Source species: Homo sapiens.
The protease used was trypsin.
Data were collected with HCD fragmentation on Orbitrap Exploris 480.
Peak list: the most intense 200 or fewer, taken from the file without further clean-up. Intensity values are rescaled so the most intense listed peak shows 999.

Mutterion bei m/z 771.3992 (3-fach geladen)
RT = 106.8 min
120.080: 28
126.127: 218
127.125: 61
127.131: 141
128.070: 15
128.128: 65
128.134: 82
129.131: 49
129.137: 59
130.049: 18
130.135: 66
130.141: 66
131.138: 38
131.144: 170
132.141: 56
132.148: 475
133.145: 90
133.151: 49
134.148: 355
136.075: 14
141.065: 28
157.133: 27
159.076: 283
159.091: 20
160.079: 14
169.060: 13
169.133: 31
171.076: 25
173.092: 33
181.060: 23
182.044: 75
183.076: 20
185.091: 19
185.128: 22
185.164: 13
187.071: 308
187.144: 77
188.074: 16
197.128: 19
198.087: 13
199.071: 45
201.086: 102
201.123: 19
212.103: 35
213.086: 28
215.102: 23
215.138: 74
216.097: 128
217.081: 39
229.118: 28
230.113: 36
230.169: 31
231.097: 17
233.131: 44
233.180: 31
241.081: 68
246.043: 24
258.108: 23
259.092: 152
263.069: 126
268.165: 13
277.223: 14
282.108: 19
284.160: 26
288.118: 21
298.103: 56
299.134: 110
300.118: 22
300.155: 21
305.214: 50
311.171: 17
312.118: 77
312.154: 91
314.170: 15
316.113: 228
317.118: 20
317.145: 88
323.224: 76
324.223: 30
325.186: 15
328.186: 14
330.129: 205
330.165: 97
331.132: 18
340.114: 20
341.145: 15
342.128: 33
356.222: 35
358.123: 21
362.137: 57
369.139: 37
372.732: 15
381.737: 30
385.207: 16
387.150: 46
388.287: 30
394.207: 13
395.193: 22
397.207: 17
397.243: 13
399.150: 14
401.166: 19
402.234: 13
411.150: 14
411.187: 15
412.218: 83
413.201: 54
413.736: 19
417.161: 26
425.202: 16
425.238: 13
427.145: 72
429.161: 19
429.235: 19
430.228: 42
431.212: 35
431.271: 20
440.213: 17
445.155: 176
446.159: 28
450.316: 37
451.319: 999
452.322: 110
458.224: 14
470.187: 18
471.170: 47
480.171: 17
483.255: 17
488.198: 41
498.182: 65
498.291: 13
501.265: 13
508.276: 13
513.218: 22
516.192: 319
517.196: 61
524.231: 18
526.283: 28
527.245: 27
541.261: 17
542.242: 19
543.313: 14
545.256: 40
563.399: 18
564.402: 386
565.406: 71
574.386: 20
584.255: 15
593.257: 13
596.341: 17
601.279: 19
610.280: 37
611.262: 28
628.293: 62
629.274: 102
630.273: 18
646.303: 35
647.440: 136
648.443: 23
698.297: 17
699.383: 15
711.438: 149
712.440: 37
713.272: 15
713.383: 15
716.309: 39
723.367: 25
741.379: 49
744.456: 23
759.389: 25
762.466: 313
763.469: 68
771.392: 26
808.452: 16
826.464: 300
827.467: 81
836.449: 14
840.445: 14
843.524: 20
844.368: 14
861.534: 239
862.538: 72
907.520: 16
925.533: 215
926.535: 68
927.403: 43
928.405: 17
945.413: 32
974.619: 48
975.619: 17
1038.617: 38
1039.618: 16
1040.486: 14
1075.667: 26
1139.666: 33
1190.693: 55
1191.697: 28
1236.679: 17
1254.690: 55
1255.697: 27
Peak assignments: 451.319 y1, 132.148 reporter, 564.402 y2, 134.148 reporter, 516.192 b5, 762.466 y4-CH4SO, 187.071 b2, 826.464 y4, 159.076 a2, 861.534 y5-CH4SO, 316.113 b3, 126.127 reporter, 925.533 y5, 330.129 int(AEE), 445.155 b4, 131.144 reporter, 259.092 int(EE), 711.438 y3, 127.131 reporter, 647.440 y3-CH4SO, 216.097 int(SQ), 263.069 int(DM[Oxidation]), 452.322 y1 isotope, 299.134 int(SQT-H2O), 629.274 b6, 201.086 int(AE), 330.165 int(TID), 312.154 int(TID-H2O), 133.145 reporter, 317.145 int(SQT), 128.134 reporter, 827.467 y4 isotope, 187.144 int(TI-CO), 312.118 int(AEE-H2O), 215.138 int(TI), 862.538 y5-CH4SO isotope, 427.145 b4-H2O, 565.406 y2 isotope, 926.535 y5 isotope, 241.081 int(EE-H2O), 763.469 y4-CH4SO isotope, 130.135 reporter, 130.141 reporter, 498.182 b5-H2O, 128.128 reporter, 127.125 reporter, 517.196 b5 isotope, 129.137 reporter, 362.137 int(VDM[Oxidation]), 298.103 b3-H2O, 132.141 reporter, 1190.693 y8-CH4SO, 1254.690 y8, 305.214 whole tag, 129.131 reporter, 133.151 reporter, 974.619 y6-CH4SO, 199.071 int(DT-H2O), 927.403 b9-H2O, 430.228 int(ISQT), 488.198 a5, 217.081 int(DT), 716.309 b7, 131.138 reporter, 1038.617 y6, 712.440 y3 isotope, 230.113 int(QT), 431.212 int(TIDT), 212.103 int(QT-H2O), 356.222 y3++, 173.092 int(AE-CO), 1139.666 y7, 945.413 b9, 381.737 y4-CH4SO++, 324.223 y3-CH4SO++, 611.262 b6-H2O, 1191.697 y8-CH4SO isotope, 229.118 int(ID), 446.159 b4 isotope, 1255.697 y8 isotope, 157.133 int(AI-CO), 1075.667 y7-CH4SO, 417.161 a4, 648.443 y3-CH4SO isotope, 215.102 int(VD), 185.128 int(AI), 288.118 a3, 317.118 b3 isotope, 183.076 int(AE-H2O), 201.123 int(IS), 197.128 int(TI-H2O), 401.166 int(AEEA), 413.736 y4++, 429.235 int(DTIV), 601.279 a6, 630.273 b6 isotope, 331.132 int(AEE) isotope, 928.405 b9-H2O isotope, 1236.679 y8-H2O, 975.619 y6-CH4SO isotope, 231.097 int(EE-CO), 698.297 b7-H2O, 188.074 b2 isotope, 1039.618 y6 isotope, 907.520 y5-H2O, 808.452 y4-H2O, 314.170 int(EAI), 844.368 b8, 1040.486 b10-H2O, 160.079 a2 isotope, 458.224 int(QTID), 328.186 int(IVD), 169.060 b2-H2O, 198.087 int(SQ-H2O)
First choice: DAEEAISQTIDTIVDM[Oxidation]IK[TMTpro] (99%)
Elemental formula: C92[13C]7H167N21[15N]2O37S
Calculated mass: 2311.1789 Da
Precursor mass error: -1.4 ppm
Intensity explained: 83%
Precursor neutral mass: 2311.176 Da
Stretches of unproven order: D1-A2